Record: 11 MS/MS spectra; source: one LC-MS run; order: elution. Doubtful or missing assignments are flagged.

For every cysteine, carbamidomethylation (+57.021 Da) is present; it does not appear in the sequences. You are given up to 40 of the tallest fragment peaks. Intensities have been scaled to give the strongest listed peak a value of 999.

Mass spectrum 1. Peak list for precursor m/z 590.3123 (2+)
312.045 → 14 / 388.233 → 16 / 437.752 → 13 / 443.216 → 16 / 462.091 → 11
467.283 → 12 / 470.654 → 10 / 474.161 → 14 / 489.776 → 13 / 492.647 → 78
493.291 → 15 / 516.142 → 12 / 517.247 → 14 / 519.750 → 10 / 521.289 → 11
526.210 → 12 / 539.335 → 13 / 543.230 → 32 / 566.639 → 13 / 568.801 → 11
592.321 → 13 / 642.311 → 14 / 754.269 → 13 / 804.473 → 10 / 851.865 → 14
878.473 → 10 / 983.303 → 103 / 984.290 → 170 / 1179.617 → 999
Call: RRPGAPPAATGE
Confidence: high
Alternative assignments: none close
Mods: none | Precursor mass error: -4.7 ppm | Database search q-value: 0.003 | From protein: Molybdopterin molybdenumtransferase (CCNA_03315, A0A0H3CCZ0) | Precursor neutral mass: 1178.610 Da | Cleavage: one end was not made by the enzyme
What each peak is: 437.75 is b9++; 467.28 is b4+; 521.29 is b5-NH3+; 642.31 is y7+; 1179.62 is prec+

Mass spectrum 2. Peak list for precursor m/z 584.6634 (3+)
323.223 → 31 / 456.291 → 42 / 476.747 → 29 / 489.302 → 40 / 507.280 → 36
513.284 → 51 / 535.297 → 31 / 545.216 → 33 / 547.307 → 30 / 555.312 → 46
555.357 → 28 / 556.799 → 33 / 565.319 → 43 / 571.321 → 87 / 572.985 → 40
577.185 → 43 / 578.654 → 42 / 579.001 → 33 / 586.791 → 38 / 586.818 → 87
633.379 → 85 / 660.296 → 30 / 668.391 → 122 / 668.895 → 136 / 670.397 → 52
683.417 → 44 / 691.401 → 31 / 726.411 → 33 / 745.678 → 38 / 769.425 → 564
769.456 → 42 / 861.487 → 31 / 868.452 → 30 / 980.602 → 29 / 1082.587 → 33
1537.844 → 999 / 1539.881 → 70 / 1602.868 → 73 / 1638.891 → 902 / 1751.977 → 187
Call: ITSDAQ(deam)RPVLVGNKPR
Confidence: low
Alternative assignments: none close
Precursor neutral mass: 1750.968 Da
What each peak is: 513.28 is y14+++; 578.65 is prec-H2O+++; 668.39 is y12++; 668.90 is y12++ 13C; 670.40 is y6+; 769.43 is y14++; 1082.59 is b10+; 1537.84 is y14+; 1638.89 is y15+; 1751.98 is prec+

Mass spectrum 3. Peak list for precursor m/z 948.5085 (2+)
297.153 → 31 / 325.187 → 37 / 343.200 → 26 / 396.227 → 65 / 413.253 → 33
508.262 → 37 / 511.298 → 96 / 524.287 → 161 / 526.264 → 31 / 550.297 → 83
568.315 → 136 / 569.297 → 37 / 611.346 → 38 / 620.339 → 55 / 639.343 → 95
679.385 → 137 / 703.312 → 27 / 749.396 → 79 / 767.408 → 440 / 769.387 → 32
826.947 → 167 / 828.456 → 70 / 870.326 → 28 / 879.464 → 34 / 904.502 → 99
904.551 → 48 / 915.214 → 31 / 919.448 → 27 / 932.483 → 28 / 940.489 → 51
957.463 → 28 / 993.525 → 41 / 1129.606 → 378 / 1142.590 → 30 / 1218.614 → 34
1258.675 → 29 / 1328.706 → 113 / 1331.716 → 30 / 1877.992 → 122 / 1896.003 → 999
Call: AATPQVAQPQPQPAPAPAR
Confidence: high
Alternative assignments: none close
Mods: none | Precursor mass error: +0.6 ppm | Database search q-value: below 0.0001 | From protein: Bactofilin B BacB (bacB, A0A0H3CDZ6) | Precursor neutral mass: 1895.002 Da
What each peak is: 325.19 is int(PQV); 396.23 is int(PQVA); 508.26 is y10-NH3++; 511.30 is y5+; 550.30 is b6-H2O+; 568.32 is b6+; 611.35 is a7+; 639.34 is b7+; 679.39 is y7+; 749.40 is b8-H2O+; 767.41 is b8+; 826.95 is y16++; 904.50 is y9+; 1129.61 is y11+; 1328.71 is y13+; 1896.00 is prec+

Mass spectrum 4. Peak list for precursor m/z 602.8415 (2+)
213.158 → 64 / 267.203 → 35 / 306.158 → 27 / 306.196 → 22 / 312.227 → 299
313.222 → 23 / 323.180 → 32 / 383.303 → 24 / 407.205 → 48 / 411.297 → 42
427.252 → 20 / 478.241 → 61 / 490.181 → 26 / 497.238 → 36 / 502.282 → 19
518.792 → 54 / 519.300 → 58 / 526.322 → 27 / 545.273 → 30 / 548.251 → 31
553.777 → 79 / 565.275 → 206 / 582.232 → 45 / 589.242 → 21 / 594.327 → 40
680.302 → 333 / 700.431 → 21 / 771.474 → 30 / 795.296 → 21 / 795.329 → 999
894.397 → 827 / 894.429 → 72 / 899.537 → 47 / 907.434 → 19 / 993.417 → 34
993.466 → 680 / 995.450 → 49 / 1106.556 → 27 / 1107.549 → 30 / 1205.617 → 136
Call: PAHQAIIDLAR
Confidence: moderate
Alternative assignments: none close
Precursor neutral mass: 1203.668 Da
What each peak is: 306.16 is b3+; 518.79 is y9++; 594.33 is prec-NH3++; 700.43 is y6+; 771.47 is y7+; 899.54 is y8+

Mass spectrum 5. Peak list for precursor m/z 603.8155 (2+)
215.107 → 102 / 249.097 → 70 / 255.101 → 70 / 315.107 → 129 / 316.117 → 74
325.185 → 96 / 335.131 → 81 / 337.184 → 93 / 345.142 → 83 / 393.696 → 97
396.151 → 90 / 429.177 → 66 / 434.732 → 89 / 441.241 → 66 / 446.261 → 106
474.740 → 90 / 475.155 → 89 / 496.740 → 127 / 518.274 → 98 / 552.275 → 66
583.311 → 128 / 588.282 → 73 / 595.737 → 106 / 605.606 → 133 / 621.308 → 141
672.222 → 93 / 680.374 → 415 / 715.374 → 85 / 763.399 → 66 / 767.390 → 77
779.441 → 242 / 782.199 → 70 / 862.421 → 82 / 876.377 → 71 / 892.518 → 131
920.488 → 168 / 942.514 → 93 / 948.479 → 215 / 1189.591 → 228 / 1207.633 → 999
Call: PGCLVYQLTR
Confidence: moderate
Alternative assignments: none close
Precursor neutral mass: 1205.616 Da
What each peak is: 315.11 is b3+; 518.27 is y8-NH3++; 680.37 is y5+; 779.44 is y6+; 892.52 is y7+

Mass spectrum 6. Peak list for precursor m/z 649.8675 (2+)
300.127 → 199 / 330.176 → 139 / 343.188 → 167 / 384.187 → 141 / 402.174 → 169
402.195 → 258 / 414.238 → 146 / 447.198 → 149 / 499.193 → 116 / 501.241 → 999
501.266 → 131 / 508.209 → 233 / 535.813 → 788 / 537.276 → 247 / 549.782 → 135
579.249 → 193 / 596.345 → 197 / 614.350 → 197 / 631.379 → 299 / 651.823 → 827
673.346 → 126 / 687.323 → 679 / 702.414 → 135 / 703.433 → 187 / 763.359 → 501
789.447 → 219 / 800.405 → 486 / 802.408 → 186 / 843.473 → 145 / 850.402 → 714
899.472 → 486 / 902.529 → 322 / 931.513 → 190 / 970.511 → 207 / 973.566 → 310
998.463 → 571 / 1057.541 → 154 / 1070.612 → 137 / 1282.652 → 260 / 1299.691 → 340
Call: IDPALSAASGGLVK
Confidence: high
Alternative assignments: none close
Mods: none | Precursor mass error: -2.9 ppm | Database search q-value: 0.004 | From protein: TonB-dependent outer membrane receptor (CCNA_02106, A0A0H3C874) | Precursor neutral mass: 1297.720 Da | Cleavage: one end was not made by the enzyme
What each peak is: 535.81 is y12++; 614.35 is y7-NH3+; 631.38 is y7+; 702.41 is y8+; 789.45 is y9+; 902.53 is y10+; 973.57 is y11+; 1070.61 is y12+

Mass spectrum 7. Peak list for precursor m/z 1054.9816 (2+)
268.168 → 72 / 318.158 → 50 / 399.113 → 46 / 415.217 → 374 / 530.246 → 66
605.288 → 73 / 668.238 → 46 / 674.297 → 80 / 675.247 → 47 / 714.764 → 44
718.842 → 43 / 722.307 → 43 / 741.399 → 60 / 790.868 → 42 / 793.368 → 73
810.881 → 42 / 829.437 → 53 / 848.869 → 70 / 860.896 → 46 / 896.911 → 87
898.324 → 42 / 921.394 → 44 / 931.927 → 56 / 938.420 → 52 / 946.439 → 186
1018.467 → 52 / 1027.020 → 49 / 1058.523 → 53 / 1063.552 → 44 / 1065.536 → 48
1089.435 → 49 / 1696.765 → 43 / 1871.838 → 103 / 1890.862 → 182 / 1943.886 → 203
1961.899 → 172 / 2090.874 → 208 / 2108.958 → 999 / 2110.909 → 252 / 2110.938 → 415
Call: SADTAHPLGAVWDNGSDPVAE
Confidence: moderate
Alternative assignments: none close
Precursor neutral mass: 2107.949 Da
What each peak is: 268.17 is int(PLG); 415.22 is y4+; 530.25 is y5+; 674.30 is y7+; 1089.44 is y10+; 1890.86 is b19+; 1943.89 is b20-H2O+; 1961.90 is b20+; 2108.96 is prec+

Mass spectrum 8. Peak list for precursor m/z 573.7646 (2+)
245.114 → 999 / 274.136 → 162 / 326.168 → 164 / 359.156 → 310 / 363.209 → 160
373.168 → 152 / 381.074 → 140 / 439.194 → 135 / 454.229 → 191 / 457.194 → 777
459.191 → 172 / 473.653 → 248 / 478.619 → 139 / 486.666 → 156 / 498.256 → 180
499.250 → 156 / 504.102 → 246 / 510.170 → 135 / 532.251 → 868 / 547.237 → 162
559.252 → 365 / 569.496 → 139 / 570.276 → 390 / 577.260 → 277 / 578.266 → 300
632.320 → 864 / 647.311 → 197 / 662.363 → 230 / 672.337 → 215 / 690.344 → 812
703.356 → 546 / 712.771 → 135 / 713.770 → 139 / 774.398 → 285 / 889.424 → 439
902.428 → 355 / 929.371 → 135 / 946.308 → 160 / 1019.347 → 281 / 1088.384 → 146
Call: TAADAFLPDPE
Confidence: moderate
Alternative assignments: none close
Precursor neutral mass: 1145.515 Da
What each peak is: 245.11 is y2+; 359.16 is b4+; 457.19 is y4+; 559.25 is b6-H2O+; 570.28 is y5+; 577.26 is b6+; 672.34 is b7-H2O+; 690.34 is b7+; 902.43 is b9+

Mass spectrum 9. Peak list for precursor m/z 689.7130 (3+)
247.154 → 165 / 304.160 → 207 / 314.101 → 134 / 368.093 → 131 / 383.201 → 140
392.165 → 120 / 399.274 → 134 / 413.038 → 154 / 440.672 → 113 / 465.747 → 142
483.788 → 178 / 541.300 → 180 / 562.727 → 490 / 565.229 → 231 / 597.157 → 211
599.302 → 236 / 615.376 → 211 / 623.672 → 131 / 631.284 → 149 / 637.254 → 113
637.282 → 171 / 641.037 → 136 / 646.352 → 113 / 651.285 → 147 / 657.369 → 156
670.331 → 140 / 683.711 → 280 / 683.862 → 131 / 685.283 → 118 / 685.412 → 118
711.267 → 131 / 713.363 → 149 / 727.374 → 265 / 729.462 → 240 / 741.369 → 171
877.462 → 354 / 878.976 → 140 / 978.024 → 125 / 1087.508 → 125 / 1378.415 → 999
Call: LSIGGFKPADDTHLLVVRE
Confidence: moderate
Alternative assignments: none close
Precursor neutral mass: 2066.117 Da
What each peak is: 304.16 is y2+; 483.79 is y8++; 541.30 is y9++; 615.38 is y5+; 637.25 is int(PADDTH); 670.33 is b13++; 683.71 is prec-H2O+++; 877.46 is y16++

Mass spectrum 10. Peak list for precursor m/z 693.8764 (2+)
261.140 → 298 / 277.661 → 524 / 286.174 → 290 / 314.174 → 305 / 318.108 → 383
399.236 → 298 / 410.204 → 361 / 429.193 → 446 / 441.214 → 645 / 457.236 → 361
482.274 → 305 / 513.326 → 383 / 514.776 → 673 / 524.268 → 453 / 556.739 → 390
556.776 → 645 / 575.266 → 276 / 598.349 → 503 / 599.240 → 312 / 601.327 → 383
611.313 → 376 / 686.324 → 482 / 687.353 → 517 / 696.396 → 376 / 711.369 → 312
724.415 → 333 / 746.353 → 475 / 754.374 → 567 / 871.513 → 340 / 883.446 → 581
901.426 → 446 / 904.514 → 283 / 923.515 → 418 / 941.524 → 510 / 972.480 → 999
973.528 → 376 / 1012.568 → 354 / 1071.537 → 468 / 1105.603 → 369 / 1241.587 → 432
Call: VLGGAILTSEAINE
Confidence: low
Alternative assignments: none close
Precursor neutral mass: 1385.738 Da
What each peak is: 429.19 is y4-NH3+; 575.27 is y5+; 923.52 is b10-H2O+; 941.52 is b10+; 972.48 is y9-NH3+; 1012.57 is b11+

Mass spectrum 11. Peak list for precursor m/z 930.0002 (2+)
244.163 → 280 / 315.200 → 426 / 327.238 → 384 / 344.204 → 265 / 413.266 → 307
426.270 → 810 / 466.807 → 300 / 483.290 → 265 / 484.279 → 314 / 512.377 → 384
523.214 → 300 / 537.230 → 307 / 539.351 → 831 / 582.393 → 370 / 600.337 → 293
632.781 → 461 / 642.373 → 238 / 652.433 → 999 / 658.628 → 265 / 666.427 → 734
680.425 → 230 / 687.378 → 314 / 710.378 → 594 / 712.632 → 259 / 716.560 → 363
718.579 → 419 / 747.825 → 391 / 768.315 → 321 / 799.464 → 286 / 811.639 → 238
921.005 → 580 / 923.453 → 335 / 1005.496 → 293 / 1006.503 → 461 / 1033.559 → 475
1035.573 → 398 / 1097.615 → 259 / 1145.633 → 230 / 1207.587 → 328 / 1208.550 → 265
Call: AVLAALLDSPYFDAPAPK
Confidence: low
Alternative assignments: none close
Precursor neutral mass: 1857.986 Da
What each peak is: 244.16 is y2+; 315.20 is y3+; 426.27 is b5+; 483.29 is y5+; 523.21 is int(PYFD); 539.35 is b6+; 652.43 is b7+; 1005.50 is y9+

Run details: Sample from Caulobacter vibrioides NA1000. Sample conditions: strain: NA1000; medium: PYE. Protease: trypsin. For these measurements the instrument was timsTOF Pro.